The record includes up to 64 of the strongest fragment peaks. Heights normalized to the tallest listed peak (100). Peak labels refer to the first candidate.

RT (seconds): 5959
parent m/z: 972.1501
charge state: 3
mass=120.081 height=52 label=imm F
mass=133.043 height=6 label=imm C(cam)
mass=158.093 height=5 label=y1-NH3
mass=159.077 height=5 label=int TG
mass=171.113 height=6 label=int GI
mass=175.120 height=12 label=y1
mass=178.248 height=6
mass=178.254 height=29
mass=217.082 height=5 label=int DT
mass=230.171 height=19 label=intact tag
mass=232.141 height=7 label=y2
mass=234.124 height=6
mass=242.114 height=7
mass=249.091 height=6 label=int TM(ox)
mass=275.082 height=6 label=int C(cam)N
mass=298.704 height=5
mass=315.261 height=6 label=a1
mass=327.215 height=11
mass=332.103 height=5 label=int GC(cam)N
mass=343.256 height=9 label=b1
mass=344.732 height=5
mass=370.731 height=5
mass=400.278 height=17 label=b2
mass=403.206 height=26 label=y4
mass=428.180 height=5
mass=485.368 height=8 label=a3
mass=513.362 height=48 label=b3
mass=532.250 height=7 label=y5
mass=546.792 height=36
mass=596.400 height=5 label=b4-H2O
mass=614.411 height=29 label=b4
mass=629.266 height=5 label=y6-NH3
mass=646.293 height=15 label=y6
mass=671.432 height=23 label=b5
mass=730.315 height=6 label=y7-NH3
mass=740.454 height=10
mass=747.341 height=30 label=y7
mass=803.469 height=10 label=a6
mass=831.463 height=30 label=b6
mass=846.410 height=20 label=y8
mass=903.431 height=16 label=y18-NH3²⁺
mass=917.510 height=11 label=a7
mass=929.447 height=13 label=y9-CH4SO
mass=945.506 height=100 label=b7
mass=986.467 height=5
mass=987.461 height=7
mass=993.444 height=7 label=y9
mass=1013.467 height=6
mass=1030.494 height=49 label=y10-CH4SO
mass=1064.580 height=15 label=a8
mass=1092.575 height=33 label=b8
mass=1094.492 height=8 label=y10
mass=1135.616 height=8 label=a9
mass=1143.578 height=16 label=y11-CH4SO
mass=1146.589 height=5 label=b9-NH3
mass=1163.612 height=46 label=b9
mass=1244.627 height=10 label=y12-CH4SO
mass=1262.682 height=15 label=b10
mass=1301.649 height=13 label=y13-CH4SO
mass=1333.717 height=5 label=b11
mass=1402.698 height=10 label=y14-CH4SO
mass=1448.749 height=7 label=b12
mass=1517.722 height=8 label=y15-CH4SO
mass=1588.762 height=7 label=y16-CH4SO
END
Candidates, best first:
1. (tmt)-IGITGC(cam)NFAVADTGTITM(ox)VTNEGNGR: almost certain
Modifications: a TMT 6/10/11-plex tag on the N-terminus, carbamidomethylation on C6 and oxidation on M18
Calculated mass: 2913.4163 Da
Mass error: +4.2 ppm
Bond coverage: 21 of 25
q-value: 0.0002
Protein match: Iron-sulfur cluster binding protein (Dhaf_3260, B8G1M6)
Taxon: Desulfitobacterium hafniense
Precursor neutral mass: 2913.428 Da
Residues whose order the peaks leave open: T13-I16, G23-N24

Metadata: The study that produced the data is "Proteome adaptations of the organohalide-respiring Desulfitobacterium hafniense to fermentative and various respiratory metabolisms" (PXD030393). Organism(s): Desulfitobacterium hafniense DCB-2. Proteolysis: trypsin. Fragmentation: HCD; instrument: Orbitrap Fusion Lumos.